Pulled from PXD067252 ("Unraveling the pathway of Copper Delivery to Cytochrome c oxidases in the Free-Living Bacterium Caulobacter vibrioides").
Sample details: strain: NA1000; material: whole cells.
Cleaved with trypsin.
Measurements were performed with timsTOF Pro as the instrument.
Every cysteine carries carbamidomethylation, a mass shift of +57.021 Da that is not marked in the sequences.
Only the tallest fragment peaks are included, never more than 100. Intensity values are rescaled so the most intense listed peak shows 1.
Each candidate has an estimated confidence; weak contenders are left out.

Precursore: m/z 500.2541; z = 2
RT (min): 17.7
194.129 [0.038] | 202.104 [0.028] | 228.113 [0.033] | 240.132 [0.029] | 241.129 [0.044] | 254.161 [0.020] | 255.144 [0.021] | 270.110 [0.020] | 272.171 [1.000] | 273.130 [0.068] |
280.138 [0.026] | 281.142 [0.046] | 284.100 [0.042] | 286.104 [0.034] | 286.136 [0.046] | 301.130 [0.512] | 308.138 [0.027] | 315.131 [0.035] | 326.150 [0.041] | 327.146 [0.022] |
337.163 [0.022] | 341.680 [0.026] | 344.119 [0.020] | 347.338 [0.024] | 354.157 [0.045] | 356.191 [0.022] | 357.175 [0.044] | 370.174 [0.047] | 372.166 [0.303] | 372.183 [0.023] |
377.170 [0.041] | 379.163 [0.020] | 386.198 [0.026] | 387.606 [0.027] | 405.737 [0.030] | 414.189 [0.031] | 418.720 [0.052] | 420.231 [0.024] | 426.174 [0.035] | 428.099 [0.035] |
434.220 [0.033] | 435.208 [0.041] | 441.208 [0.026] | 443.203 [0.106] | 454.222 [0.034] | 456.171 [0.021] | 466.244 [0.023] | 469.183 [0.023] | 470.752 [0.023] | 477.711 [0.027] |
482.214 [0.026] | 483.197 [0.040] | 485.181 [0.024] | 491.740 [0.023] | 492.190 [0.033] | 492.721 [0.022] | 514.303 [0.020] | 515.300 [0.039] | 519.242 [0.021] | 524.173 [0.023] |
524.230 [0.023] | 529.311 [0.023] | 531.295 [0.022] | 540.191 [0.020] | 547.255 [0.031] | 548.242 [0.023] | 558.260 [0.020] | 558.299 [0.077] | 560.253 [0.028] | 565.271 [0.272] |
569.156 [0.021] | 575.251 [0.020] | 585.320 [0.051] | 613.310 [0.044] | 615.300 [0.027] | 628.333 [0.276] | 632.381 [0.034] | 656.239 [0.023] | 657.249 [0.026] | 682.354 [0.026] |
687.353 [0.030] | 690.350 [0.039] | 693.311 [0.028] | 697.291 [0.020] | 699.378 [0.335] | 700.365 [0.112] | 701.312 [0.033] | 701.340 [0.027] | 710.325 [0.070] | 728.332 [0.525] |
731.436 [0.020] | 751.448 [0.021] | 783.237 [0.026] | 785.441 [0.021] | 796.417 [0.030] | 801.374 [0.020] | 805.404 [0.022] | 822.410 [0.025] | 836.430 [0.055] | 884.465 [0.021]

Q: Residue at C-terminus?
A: Arginine, R.

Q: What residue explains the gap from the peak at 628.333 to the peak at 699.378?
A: Difference 71.045, in line with alanine (A) (residue mass 71.037).

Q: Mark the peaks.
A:
272.171	y2 +PR
628.333	y6
699.378	y7 +A
836.430	y8 +H
418.720	y8^2+
301.130	b2 +YH
372.166	b3 +A
443.203	b4 +A
613.310	b6 +GL
728.332	b7 +D
254.161	y2-18
255.144	y2-17
370.174	y3-17
682.354	y7-17
341.680	y7-17^2+
354.157	b3-18
482.214	b5-18
710.325	b7-18
273.130	a2
491.740	p-17^2+
280.138	HAA internal
337.163	HAAG internal
357.175	AGLD internal

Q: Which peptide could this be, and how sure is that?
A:
1. YHAAGLDPR | 0.99

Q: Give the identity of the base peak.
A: The m/z 272.171 peak is y2, meaning the last 2 residues (PR), charge 1+.

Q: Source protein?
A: Bifunctional protein PutA (putA, A0A0H3C5Q1), residues 727 to 735.

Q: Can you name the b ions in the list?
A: b2, b3, b4, b6 and b7.